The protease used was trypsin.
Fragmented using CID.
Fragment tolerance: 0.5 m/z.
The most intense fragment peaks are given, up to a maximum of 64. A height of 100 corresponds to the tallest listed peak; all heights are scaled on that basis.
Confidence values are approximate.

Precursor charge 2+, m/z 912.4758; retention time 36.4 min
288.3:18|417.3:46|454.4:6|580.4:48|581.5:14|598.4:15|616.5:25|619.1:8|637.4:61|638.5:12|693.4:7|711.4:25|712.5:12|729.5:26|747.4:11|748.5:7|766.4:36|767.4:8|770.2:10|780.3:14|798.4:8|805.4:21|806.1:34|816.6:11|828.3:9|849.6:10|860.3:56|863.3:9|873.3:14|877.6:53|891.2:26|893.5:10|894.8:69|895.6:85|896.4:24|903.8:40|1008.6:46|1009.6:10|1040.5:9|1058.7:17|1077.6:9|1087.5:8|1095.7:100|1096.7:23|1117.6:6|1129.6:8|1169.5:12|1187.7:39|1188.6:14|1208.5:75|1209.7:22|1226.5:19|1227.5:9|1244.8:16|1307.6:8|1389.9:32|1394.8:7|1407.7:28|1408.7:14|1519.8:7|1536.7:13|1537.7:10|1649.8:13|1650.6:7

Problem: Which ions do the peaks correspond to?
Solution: 288.3 is y2, 417.3 is y3, 580.4 is y4, 637.4 is y5, 766.4 is y6, 895.6 is y7, 1008.6 is y8, 1095.7 is y9, 1208.5 is y10, 1307.6 is y11, 1394.8 is y12, 770.2 is y14(2+), 805.4 is y15(2+), 616.5 is b7, 729.5 is b8, 816.6 is b9, 1058.7 is b11, 1187.7 is b12, 1244.8 is b13, 1407.7 is b14, 1536.7 is b15, 1649.8 is b16, 1077.6 is y9-18, 598.4 is b7-18, 711.4 is b8-18, 798.4 is b9-18, 1040.5 is b11-18, 1519.8 is b15-17, 903.8 is prec-18(2+), 581.5 is y4+i, 638.5 is y5+i, 712.5 is b8-18+i, 767.4 is y6+i, 896.4 is y7+i, 1009.6 is y8+i, 1096.7 is y9+i, 1188.6 is b12+i, 1209.7 is y10+i, 1408.7 is b14+i, 1537.7 is b15+i, 1650.6 is b16+i

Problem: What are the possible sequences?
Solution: TIASGSVLSLEEGYELR, probability 99%

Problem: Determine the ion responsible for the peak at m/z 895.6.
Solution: m/z 895.6 is labelled y7, which refers to the last 7 residues (EEGYELR), charge 1+.

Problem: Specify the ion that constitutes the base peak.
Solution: mz=1095.7; ion=y9; description=the last 9 residues (SLEEGYELR), charge 1+

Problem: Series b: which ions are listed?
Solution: b7, b8, b9, b11, b12, b13, b14, b15 and b16.

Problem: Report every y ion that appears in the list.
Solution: y2, y3, y4, y5, y6, y7, y8, y9, y10, y11, y12, y14 and y15.